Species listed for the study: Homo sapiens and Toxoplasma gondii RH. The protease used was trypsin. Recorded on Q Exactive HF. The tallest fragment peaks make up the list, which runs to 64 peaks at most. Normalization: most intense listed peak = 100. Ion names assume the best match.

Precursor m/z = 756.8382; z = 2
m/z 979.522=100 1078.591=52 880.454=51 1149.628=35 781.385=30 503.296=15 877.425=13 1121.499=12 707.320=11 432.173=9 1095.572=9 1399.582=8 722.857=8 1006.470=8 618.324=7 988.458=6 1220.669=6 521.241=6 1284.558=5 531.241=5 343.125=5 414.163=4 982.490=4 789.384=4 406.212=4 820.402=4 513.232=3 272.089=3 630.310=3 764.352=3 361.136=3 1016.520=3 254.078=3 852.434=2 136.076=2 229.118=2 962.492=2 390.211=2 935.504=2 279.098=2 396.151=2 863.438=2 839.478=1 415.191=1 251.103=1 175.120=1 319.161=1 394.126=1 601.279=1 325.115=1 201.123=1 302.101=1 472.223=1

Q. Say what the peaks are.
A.
y3 +MQK	406.212
y4 +D	521.241
y5 +W	707.320
y6 +L	820.402
y7 +G	877.425
y8 +E	1006.470
y9 +D	1121.499
y10 +Y	1284.558
y11 +D	1399.582
b2 +ID	229.118
y8-H2O	988.458
a2	201.123
immonium Y	136.076

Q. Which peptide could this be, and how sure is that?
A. IDYDEGLWDMQK
Assignment confidence: 99%
Next best: nothing close
Apparently also in the isolation window: DSSAAVVVYDITNR/2 at m/z 755.38, with y1 175.120, b4 361.136, y3 390.211, b5 432.173, y4 503.296, b6 531.241, y5 618.324, b7 630.310, y6 781.385, y7 880.454, y8 979.522, y9 1078.591, y10 1149.628, y11 1220.669